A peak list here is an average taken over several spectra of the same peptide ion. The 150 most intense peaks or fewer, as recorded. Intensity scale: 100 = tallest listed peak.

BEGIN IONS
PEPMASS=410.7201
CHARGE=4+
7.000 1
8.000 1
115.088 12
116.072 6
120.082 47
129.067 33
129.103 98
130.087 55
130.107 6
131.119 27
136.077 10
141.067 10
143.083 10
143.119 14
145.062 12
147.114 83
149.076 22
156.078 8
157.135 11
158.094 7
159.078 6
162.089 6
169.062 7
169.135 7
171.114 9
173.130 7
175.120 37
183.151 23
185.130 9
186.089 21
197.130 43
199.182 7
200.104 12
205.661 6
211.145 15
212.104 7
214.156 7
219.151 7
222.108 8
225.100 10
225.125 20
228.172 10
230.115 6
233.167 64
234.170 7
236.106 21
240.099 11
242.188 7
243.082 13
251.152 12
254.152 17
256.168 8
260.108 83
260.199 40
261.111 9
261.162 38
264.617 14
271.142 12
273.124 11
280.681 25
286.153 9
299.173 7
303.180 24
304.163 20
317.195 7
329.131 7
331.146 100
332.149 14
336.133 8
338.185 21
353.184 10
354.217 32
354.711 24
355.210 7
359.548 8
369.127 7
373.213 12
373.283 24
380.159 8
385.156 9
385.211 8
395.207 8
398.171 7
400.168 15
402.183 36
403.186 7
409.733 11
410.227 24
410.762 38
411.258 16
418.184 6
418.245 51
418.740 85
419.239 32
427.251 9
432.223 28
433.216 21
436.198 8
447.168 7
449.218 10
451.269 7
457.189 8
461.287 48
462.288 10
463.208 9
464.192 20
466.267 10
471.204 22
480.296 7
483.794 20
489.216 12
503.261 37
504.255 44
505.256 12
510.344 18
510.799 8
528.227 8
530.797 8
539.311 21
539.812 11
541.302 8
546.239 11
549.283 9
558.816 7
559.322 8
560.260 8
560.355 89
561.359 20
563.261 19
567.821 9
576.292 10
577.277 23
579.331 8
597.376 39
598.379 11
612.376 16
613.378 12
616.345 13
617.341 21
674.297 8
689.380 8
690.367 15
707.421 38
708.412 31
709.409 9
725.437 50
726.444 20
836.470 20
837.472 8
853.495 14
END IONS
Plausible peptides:
  MQAASGQLQQSHLLK | almost certain
Elemental formula: C69H118N22O22S
Matched intensity: 49%
Cleavages seen: 13 of 14
From protein: Large ribosomal subunit protein uL29 (rpmC, P0A7M6)
Protein positions: 30-44
Ions assigned: b3 at 331.15 | y1-H2O at 129.10 | y7-NH3++ at 418.74 | b2 at 260.11 | y1 at 147.11 | y1-NH3 at 130.09 | y7-H2O++ at 418.25 | y6 at 725.44 | y2 at 260.20 | y5 at 597.38 | y6-H2O at 707.42 | b4 at 402.18 | y6-H2O++ at 354.22 | y7-NH3++ iso1 at 419.24 | y6-NH3 at 708.41 | y3 at 373.28 | y6-NH3++ at 354.71 | b5-H2O at 471.20 | int. SHL at 338.19 | y9-NH3++ at 539.31 | int. GQ at 186.09 | y8++ at 483.79 | y7-NH3 at 836.47 | y6 iso1 at 726.44 | y4 at 510.34 | y7 at 853.50 | b3 iso1 at 332.15 | b2-NH3 at 243.08 | int. HL at 251.15 | b5 at 489.22 | int. AA-CO at 115.09 | int. QAA at 271.14 | int. SG at 145.06 | int. QA at 200.10 | b6 at 546.24 | y5 iso1 at 598.38 | int. SGQ at 273.12 | y9-NH3++ iso1 at 539.81 | int. SH at 225.10 | int. AS-H2O at 141.07 | int. AA at 143.08 | y7++ at 427.25 | y10-NH3++ at 567.82 | b4-NH3 at 385.16 | y6-NH3 iso1 at 709.41 | b2 iso1 at 261.11 | y7-NH3 iso1 at 837.47 | b6-H2O at 528.23 | b7 at 674.30 | int. GQL at 299.17 | int. AAS-H2O at 212.10 | int. SHLL at 451.27 | y6-NH3++ iso1 at 355.21 | int. GQ-CO at 158.09 | b4 iso1 at 403.19 | y2-H2O at 242.19 | y1-H2O iso1 at 130.11 | int. AAS at 230.12 | int. AS at 159.08

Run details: Sample organism: Escherichia coli. Fragmentation was done with HCD.